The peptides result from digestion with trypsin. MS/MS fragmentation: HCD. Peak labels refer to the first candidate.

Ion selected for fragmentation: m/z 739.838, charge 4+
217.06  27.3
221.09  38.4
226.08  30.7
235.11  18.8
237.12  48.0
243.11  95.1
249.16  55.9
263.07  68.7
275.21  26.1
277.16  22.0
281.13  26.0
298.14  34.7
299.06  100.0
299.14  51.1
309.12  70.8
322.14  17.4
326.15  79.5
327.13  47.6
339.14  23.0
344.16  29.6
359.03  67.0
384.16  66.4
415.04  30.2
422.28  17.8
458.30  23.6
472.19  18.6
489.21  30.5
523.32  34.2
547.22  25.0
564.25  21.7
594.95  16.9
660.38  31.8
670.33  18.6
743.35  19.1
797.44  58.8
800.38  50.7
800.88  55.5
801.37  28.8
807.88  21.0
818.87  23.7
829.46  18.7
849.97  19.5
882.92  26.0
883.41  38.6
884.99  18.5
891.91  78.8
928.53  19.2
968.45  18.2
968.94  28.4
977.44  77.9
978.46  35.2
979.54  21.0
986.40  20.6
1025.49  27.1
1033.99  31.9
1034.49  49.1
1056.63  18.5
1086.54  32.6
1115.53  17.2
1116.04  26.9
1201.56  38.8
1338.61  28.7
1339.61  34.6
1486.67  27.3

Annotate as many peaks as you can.
mz,ion
221.09,int. YG
226.08,b_2-NH3
243.11,b_2
249.16,int. YL-CO
275.21,y_2
277.16,int. YL
298.14,int. PAE
322.14,int. TYG
326.15,b_3-H2O
327.13,b_3-NH3
344.16,b_3
384.16,int. YGY
422.28,y_3
489.21,b_4-H2O
523.32,y_4
547.22,b_5-NH3
564.25,b_5
594.95,y_15+++
660.38,y_5
743.35,y_12++
797.44,y_6
807.88,y_13++
882.92,y_15-H2O++
883.41,y_15-NH3++
891.91,y_15++
968.45,y_17-H2O++
968.94,y_17-NH3++
977.44,y_17++
1025.49,y_18-NH3++
1033.99,y_18++
1034.49,y_18++ isotope
1086.54,y_9
1115.53,y_19++
1116.04,y_19++ isotope
1201.56,y_10
1338.61,y_11
1339.61,y_11 isotope

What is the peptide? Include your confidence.
(carb)-QATYGYYLGNPAEFHDSSDHHTFKK
Conf.: very strong, 99%
Could also be: none found

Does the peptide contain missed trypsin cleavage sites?
1, C-terminal to K24.

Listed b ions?
b2, b3 and b5.